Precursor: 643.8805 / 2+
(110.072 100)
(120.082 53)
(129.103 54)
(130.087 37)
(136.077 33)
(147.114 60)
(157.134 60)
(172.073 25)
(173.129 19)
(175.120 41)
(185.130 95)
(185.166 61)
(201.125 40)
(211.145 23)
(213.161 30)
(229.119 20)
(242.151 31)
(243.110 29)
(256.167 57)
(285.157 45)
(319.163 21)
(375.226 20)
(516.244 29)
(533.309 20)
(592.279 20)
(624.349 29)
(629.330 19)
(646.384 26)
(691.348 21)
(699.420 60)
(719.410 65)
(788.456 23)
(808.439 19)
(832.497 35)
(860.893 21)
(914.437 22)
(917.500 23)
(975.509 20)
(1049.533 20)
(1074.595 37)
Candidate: IVNQLSVLSASR
Probability: 90%
PTMs: none | Molecular formula: C55H99N17O18 | Calculated monoisotopic mass: 1285.7354 Da | Precursor mass error: +8.6 ppm | Cleavages seen: 5 of 11 | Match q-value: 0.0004 | Source protein: Large ribosomal subunit protein mL40 (CAALFM_C108520CA, Q59QC1) | Location: 35-46
Peak assignments: {"175.120": "y1", "533.309": "y5", "719.410": "y7", "832.497": "y8", "1074.595": "y10", "213.161": "b2", "185.166": "a2"}
Probable second peptide in the scan: RTEELNGNVDIVC(cam)IGDK, 3+, precursor 644.66. Ions: y1 147.114, y3 319.163, b4 516.244, y5 592.279, b5 629.330, y6 691.348, b8 914.437

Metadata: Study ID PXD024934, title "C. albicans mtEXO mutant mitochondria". Taxonomy: Candida albicans. Sample details: material: isolated mitochondria; extract: FASP trypsin digest. Proteolysis: trypsin. Which instrument and fragmentation? LTQ Orbitrap Elite and HCD.